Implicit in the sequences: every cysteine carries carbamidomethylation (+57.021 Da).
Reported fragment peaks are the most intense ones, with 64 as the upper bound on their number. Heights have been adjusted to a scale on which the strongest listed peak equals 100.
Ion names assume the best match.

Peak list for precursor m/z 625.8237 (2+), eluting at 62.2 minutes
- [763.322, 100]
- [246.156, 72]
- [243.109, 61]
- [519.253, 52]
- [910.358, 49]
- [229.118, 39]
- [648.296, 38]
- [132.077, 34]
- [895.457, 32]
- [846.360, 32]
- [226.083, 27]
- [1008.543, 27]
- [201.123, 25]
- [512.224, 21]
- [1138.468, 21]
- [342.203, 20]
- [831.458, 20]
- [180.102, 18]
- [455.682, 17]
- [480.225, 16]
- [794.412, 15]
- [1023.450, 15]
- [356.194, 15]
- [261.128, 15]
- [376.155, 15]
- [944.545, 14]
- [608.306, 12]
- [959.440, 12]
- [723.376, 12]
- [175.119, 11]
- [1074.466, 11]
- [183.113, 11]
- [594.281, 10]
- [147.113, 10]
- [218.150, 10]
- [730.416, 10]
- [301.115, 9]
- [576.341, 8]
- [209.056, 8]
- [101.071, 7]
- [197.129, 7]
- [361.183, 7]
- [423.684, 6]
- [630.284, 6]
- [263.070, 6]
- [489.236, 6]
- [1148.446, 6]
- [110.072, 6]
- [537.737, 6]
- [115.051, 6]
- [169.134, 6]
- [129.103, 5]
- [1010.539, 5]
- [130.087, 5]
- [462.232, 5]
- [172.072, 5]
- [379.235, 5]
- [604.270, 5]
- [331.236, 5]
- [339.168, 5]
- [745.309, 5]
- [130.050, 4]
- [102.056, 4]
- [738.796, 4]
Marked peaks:
y1 147.113
y2 218.150
y3 331.236
y6 576.341
y7 723.376
y8 794.412
y9 895.457
y10 1008.543
b2 243.109
b3 356.194
y1-H2O 129.103
y1-NH3 130.087
y2-NH3 201.123
y8-CH4SO 730.416
y9-CH4SO 831.458
y10-CH4SO 944.545
b2-NH3 226.083
b3-NH3 339.168
immonium Q 101.071
Peptide call: NQLTAM[+15.9949]SSALAK - 95%
Modified residues: oxidation on M6 | Elemental formula: C51H91N15O19S | Share of listed intensity explained: 29% | Bonds covered: 8 of 11 | Order not shown by the fragments: N1-Q2, S7-A9
Probably mixed in: LDLM[+15.9949]DEGTDAR (2+, m/z 626.28): y1 175.119, b2 229.118, y2 246.156, b3 342.203, y3 361.183, y4 462.232, b4 489.236, y5 519.253, b5 604.270, y6 648.296, y7 763.322, y8 910.358, y9 1023.450, y10 1138.468

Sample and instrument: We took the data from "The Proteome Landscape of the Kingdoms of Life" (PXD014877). Digestion of the proteins employed trypsin. The fragmentation method was HCD, and the measurements were made on Q Exactive.